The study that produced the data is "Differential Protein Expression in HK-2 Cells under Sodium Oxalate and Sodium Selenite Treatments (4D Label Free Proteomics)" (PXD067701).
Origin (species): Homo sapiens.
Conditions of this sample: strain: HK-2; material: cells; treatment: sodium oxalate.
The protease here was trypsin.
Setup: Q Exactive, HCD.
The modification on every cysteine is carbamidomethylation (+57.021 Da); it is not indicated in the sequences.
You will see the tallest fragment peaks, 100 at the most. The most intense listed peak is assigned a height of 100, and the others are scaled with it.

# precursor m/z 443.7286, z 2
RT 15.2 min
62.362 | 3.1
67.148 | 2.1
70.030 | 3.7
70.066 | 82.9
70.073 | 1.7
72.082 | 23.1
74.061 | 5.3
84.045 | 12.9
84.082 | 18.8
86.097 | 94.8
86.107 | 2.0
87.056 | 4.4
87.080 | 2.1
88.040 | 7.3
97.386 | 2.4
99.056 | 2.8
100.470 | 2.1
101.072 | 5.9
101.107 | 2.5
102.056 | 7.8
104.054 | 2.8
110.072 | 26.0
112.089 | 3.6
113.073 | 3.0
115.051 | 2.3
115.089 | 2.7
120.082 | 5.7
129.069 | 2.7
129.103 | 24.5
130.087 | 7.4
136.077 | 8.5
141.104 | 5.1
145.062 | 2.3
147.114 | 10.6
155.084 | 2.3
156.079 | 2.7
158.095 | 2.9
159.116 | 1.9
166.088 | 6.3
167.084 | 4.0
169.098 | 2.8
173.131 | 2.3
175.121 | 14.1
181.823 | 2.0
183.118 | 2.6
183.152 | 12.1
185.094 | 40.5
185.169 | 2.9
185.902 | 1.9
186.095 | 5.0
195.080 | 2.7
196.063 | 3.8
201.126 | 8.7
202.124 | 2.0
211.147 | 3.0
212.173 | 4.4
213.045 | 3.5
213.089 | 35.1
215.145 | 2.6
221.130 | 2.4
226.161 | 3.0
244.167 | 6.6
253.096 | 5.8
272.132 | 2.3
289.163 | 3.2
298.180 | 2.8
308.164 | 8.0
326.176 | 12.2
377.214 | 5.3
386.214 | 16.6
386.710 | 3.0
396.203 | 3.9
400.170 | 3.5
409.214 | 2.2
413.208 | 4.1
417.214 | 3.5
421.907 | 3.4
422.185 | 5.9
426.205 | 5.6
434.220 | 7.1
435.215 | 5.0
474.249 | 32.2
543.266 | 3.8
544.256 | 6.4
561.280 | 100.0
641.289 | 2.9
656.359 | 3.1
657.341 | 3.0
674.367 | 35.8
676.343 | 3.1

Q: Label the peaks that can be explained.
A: 175.121 -> y1 +R | 289.163 -> y2 +N | 474.249 -> y4 +GQ | 561.280 -> y5 +S | 674.367 -> y6 +L | 386.214 -> y7^2 +P | 213.089 -> b2 +DP | 326.176 -> b3 +L | 413.208 -> b4 +S | 158.095 -> y1-17 | 543.266 -> y5-18 | 544.256 -> y5-17 | 656.359 -> y6-18 | 657.341 -> y6-17 | 377.214 -> y7-18^2 | 195.080 -> b2-18 | 308.164 -> b3-18 | 88.040 -> a1 | 185.094 -> a2 | 298.180 -> a3 | 435.215 -> precursor-17^2 | 145.062 -> int SG | 173.131 -> int LS-28 | 183.152 -> int PL-28 | 201.126 -> int LS | 211.147 -> int PL | 70.066 -> P immonium | 84.045 -> Q-17 immonium | 86.097 -> L/I immonium | 87.056 -> N immonium | 101.072 -> Q immonium | 112.089 -> R-17 immonium

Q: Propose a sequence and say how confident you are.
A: DPLSGQNR
Est. probability: 99%

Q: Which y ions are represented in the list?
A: y1, y2, y4, y5, y6 and y7.